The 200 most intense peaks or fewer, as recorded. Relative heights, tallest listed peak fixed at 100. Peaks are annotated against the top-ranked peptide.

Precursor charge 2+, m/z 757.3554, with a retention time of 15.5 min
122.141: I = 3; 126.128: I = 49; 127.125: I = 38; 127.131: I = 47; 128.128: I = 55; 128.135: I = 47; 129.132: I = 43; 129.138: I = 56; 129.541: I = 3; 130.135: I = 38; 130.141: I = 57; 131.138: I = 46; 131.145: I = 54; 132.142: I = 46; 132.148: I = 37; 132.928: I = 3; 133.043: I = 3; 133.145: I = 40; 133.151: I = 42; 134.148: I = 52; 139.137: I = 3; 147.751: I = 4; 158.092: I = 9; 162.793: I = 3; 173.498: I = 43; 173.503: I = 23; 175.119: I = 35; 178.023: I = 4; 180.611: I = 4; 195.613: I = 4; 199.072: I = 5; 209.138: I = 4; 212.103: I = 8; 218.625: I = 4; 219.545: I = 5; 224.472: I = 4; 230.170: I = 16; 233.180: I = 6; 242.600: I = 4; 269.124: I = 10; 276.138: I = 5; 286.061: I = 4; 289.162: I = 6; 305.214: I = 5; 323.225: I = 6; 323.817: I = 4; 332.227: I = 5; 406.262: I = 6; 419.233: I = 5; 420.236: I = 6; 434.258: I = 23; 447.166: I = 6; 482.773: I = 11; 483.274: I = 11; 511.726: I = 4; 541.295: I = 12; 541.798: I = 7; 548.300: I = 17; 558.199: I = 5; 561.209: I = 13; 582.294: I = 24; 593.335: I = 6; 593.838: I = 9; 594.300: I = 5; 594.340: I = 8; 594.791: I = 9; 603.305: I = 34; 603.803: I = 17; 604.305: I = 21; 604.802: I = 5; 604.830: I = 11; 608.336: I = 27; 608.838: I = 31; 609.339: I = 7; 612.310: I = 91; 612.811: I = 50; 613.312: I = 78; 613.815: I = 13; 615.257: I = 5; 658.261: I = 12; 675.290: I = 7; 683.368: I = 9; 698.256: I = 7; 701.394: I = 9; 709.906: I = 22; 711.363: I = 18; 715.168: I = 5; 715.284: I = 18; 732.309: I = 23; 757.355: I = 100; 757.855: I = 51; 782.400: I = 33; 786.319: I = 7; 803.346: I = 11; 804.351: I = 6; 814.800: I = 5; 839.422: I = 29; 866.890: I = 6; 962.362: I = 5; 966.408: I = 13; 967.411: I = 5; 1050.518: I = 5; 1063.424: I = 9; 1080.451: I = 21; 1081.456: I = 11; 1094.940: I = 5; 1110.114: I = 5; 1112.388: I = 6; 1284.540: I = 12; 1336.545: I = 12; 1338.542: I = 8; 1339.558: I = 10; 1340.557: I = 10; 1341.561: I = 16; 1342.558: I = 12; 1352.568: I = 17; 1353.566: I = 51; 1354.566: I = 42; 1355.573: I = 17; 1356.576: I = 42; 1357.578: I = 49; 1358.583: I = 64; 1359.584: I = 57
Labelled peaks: 175.119: y1 | 675.290: y5 | 732.309: y6 | 803.346: y7 | 966.408: y8 | 1080.451: y9 | 434.258: b1 | 548.300: b2 | 711.363: b3 | 782.400: b4 | 839.422: b5 | 1050.518: b7 | 158.092: y1-NH3 | 447.166: y3-NH3 | 561.209: y4-NH3 | 658.261: y5-NH3 | 715.284: y6-NH3 | 786.319: y7-NH3 | 1063.424: y9-NH3 | 406.262: a1 | 683.368: a3 | 757.355: precursor^2 | 269.124: int(GPN) | 133.043: imm. C(cam) | 305.214: whole tag | 126.128: reporter ion | 127.125: reporter ion | 127.131: reporter ion | 128.128: reporter ion | 128.135: reporter ion | 129.132: reporter ion | 129.138: reporter ion | 130.135: reporter ion | 130.141: reporter ion | 131.138: reporter ion | 131.145: reporter ion | 132.142: reporter ion | 132.148: reporter ion | 133.145: reporter ion | 133.151: reporter ion | 134.148: reporter ion | 757.855: precursor^2+i | 804.351: y7+i | 967.411: y8+i | 1081.456: y9+i
Plausible peptides:
#1 (tmtpro)-ENYAGPNC(cam)ER - 99%
Calculated mass: 1512.6952 Da | Precursor mass error: +0.7 ppm | Intensity explained: 51% | Cleavages seen: 7 of 9 | Neutral mass: 1512.696 Da | Residues the ladder does not order: P6-N7, C8-E9

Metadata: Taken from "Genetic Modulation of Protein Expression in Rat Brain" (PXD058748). In terms of species, the sample is from Rattus norvegicus. Sample details: material: whole brain. For digestion, trypsin was used. Acquisition details: instrument Orbitrap Fusion, fragmentation HCD.